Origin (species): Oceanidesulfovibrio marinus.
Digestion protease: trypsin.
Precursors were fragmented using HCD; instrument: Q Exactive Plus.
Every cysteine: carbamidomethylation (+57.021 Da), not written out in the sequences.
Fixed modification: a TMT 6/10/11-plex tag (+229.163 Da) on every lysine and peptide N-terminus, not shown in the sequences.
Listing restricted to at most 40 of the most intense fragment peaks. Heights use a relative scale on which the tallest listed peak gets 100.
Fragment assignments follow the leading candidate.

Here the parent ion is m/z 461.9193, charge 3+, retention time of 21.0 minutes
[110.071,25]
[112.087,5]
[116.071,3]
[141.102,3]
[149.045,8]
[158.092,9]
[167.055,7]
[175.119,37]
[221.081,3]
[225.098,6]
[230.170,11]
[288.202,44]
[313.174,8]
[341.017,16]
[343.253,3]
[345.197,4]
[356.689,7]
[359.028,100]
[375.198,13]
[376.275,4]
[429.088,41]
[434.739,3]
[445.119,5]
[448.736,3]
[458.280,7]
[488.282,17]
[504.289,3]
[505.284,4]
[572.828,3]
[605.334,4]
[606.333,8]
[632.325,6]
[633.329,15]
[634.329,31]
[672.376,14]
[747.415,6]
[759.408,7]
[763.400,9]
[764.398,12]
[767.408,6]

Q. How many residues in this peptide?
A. Peptide length = 10 residues.

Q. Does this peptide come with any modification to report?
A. No modifications to list.

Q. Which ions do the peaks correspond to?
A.
175.119  y1
375.198  y3
488.282  y4
313.174  y5²⁺
356.689  y6²⁺
345.197  b1
458.280  b2
672.376  b4
759.408  b5
448.736  b6²⁺
505.284  b7²⁺
158.092  y1-NH3
110.071  immonium H
112.087  immonium R-NH3
230.170  tag ion

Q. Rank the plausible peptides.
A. DIVDSHLAER
How sure: 0.99

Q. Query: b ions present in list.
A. b1, b2, b4, b5, b6 and b7.

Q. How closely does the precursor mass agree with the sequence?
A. Compared with the calculated m/z (461.9192), the error amounts to +0.3 ppm.